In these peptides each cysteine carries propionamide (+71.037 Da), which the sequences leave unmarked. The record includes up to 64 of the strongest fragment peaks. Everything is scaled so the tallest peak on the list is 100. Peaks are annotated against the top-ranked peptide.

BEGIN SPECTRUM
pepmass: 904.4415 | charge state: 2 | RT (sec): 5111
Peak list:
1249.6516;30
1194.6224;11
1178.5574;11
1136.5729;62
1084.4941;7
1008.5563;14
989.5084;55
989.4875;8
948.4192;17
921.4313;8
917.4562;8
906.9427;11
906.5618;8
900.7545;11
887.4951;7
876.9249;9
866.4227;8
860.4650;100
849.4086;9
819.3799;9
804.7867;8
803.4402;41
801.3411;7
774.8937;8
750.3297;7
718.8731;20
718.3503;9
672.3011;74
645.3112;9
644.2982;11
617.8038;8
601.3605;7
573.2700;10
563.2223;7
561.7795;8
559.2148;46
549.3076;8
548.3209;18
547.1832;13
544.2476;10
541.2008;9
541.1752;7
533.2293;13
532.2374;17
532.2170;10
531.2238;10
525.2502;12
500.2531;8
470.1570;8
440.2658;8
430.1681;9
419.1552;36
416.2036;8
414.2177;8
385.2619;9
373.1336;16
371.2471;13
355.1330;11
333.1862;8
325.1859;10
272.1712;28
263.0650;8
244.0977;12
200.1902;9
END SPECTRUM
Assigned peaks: 272.1712 is y2 +PR; 385.2619 is y3 +I; 548.3209 is y4 +Y; 803.4402 is y7 +PGT; 860.4650 is y8 +G; 989.5084 is y9 +E; 1136.5729 is y10 +F; 1249.6516 is y11 +L; 244.0977 is b3 +AGD; 373.1336 is b4 +E; 559.2148 is b5 +W; 672.3011 is b6 +L; 819.3799 is b7 +F; 948.4192 is b8 +E; 541.2008 is b5-H2O; 801.3411 is b7-H2O; 1084.4941 is b10-H2O; 531.2238 is a5
Interpretation: AGDEWLFEGPGTYIPR
Assignment confidence: high, 99%
Other contenders: none found
Matched intensity: 54% | Backbone bonds with an ion: 10 of 15 | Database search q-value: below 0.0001 | Protein's organism: Homo sapiens | Observed mass: 1806.868 Da | Order taken from the database: A1-D3, P10-T12, P15-R16

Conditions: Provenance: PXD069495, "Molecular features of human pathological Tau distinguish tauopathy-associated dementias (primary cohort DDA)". organism=Homo sapiens. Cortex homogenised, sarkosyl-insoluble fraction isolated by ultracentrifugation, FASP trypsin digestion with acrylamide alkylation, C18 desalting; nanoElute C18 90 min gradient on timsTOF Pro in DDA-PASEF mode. Conditions of this sample: material: cerebral cortex; clinical group: chronic traumatic encephalopathy; extract: sarkosyl-insoluble fraction. The sample was digested using trypsin. Acquisition was done on timsTOF Pro.